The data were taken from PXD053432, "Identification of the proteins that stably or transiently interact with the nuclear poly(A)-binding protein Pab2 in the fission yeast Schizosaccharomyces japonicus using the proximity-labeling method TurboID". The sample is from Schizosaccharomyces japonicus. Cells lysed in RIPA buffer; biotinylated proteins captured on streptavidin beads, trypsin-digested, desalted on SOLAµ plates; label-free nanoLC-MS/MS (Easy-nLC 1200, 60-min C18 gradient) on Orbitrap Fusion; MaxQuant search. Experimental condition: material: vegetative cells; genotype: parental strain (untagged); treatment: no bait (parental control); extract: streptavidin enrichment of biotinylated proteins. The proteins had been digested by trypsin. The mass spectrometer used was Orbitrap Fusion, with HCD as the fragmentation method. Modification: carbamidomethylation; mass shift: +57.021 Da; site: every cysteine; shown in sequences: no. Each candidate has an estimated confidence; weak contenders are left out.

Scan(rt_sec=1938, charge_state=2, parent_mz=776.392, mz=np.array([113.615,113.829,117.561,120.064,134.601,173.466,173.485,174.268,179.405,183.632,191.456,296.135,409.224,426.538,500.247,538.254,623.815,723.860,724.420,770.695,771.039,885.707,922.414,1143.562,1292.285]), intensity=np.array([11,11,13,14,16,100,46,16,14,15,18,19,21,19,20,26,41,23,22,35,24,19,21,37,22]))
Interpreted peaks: 500.247 -> y5+, 1143.562 -> y11+, 296.135 -> b3+, 409.224 -> b4+, 538.254 -> b5+, 623.815 -> b12++, 723.860 -> b14++
Peptide candidates: {"SAHIEITNSVGHLSS": 0.90}
Mods: none; Formula: C65H106N20O24; Calculated monoisotopic mass: 1550.7689 Da; Share of listed intensity explained: 30%; Cleavages seen: 6 of 14; Measured neutral mass: 1550.769 Da; Specificity: one end was not made by the enzyme